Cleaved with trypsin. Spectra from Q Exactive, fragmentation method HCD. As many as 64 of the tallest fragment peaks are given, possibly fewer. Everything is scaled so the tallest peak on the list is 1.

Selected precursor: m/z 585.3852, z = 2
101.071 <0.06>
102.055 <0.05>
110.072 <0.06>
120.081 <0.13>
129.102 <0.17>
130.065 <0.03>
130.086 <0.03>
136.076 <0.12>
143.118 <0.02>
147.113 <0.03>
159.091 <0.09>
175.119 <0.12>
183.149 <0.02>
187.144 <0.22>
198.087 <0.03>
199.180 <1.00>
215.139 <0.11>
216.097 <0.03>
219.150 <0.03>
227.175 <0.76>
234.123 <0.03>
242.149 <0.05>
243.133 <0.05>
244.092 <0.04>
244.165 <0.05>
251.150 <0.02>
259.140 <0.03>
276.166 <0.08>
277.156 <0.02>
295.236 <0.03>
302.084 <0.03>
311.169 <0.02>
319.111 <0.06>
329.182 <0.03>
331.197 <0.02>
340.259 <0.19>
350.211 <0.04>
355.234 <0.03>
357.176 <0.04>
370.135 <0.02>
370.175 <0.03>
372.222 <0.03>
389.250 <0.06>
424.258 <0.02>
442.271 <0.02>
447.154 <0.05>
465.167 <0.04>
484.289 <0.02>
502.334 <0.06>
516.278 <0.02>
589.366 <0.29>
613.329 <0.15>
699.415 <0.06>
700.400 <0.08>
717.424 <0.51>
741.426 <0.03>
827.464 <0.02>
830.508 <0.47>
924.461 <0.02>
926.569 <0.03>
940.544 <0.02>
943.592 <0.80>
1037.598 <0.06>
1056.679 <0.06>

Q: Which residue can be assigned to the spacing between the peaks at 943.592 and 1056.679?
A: For a gap of 113.087, the match is leucine or isoleucine (L/I), with residue mass 113.084.

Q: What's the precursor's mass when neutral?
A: That works out to 1168.756 Da: (m/z − 1.00728) × 2.

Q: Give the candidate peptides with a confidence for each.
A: IILLQSLLTR, probability 99%

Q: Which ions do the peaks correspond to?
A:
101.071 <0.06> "imm(Q)"
102.055 <0.05> "?"
110.072 <0.06> "?"
120.081 <0.13> "?"
129.102 <0.17> "?"
130.065 <0.03> "?"
130.086 <0.03> "?"
136.076 <0.12> "?"
143.118 <0.02> "?"
147.113 <0.03> "?"
159.091 <0.09> "?"
175.119 <0.12> "y1"
183.149 <0.02> "?"
187.144 <0.22> "int LT-CO"
198.087 <0.03> "int QS-H2O"
199.180 <1.00> "a2"
215.139 <0.11> "int LT"
216.097 <0.03> "int QS"
219.150 <0.03> "?"
227.175 <0.76> "b2"
234.123 <0.03> "?"
242.149 <0.05> "int LQ"
243.133 <0.05> "?"
244.092 <0.04> "?"
244.165 <0.05> "?"
251.150 <0.02> "?"
259.140 <0.03> "y2-NH3"
276.166 <0.08> "y2"
277.156 <0.02> "?"
295.236 <0.03> "?"
302.084 <0.03> "?"
311.169 <0.02> "int LQS-H2O"
319.111 <0.06> "?"
329.182 <0.03> "int LQS"
331.197 <0.02> "?"
340.259 <0.19> "b3"
350.211 <0.04> "y6-H2O 2+"
355.234 <0.03> "int LLQ"
357.176 <0.04> "?"
370.135 <0.02> "?"
370.175 <0.03> "?"
372.222 <0.03> "y3-NH3"
389.250 <0.06> "y3"
424.258 <0.02> "?"
442.271 <0.02> "?"
447.154 <0.05> "?"
465.167 <0.04> "?"
484.289 <0.02> "?"
502.334 <0.06> "y4"
516.278 <0.02> "?"
589.366 <0.29> "y5"
613.329 <0.15> "?"
699.415 <0.06> "y6-H2O"
700.400 <0.08> "y6-NH3"
717.424 <0.51> "y6"
741.426 <0.03> "?"
827.464 <0.02> "?"
830.508 <0.47> "y7"
924.461 <0.02> "?"
926.569 <0.03> "y8-NH3"
940.544 <0.02> "?"
943.592 <0.80> "y8"
1037.598 <0.06> "?"
1056.679 <0.06> "y9"